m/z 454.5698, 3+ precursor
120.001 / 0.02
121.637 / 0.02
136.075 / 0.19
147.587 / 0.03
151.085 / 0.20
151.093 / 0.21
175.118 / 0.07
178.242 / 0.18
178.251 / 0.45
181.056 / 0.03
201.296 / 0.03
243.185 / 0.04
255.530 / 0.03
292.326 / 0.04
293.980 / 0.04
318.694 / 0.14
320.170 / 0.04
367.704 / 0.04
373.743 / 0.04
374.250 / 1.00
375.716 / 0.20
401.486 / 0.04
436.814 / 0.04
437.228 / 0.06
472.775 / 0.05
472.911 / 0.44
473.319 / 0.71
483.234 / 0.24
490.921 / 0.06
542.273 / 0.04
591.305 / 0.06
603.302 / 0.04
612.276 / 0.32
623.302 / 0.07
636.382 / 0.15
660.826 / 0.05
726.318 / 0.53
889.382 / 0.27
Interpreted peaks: 175.118 (y1); 374.250 (y3); 473.319 (y4); 636.382 (y5); 318.694 (y5 2+); 375.716 (y6 2+); 603.302 (y9 2+); 320.170 (b2); 483.234 (b3); 612.276 (b4); 726.318 (b5); 889.382 (b6); 136.075 (imm. Y)
Peptide call: RYYENYVAKR
ID confidence: very strong, 99%
Other candidates: none
Modified residues: none
Theoretical neutral mass: 1360.6888 Da
Error: -0.9 ppm
Bonds covered: 8 of 9
Measured neutral mass: 1360.688 Da
Stretches of unproven order: A8-K9

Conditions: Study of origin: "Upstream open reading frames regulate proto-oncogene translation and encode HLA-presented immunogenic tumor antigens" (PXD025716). Material from Homo sapiens was analysed. Experimental condition: material: CD34-enriched hematopoietic progenitor cells from mobilized blood; clinical group: benign (no hematological malignancy); extract: HLA class I peptides (W6/32 immunoaffinity); method: nano-LC-MS/MS, Orbitrap Fusion Lumos, CID, positive. Was there a digestion step? No, the peptides were measured without protease treatment. Dissociation method: CID.